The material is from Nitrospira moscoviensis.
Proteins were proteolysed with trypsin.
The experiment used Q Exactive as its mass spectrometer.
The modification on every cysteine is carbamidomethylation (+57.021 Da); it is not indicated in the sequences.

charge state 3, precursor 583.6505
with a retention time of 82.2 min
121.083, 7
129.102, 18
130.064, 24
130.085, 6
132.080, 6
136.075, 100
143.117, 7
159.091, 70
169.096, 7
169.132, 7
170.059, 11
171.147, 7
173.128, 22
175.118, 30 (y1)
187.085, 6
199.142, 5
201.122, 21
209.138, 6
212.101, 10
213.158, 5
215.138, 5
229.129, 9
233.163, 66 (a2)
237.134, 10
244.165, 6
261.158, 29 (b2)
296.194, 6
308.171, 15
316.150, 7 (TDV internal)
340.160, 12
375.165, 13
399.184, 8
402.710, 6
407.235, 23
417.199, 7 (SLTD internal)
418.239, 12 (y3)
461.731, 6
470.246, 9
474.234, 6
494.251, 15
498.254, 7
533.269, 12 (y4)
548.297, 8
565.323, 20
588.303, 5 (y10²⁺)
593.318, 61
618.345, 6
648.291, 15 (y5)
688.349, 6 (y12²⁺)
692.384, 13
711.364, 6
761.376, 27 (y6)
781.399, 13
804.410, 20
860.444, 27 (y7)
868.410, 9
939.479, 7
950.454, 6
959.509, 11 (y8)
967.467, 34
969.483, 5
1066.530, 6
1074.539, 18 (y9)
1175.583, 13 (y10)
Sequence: LFISLTDVVIN(+0.98)DKDR, probability 0.99
Mods: deamidation on N11
Calculated monoisotopic mass: 1747.9356 Da
Bonds covered: 11 of 14
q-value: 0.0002
Source protein: Uncharacterized protein (NITMOv2_4189, A0A0K2GI85)
Organism: Nitrospira moscoviensis
Neutral mass: 1747.930 Da
Residues the ladder does not order: L1-F2, S4-L5, K13-D14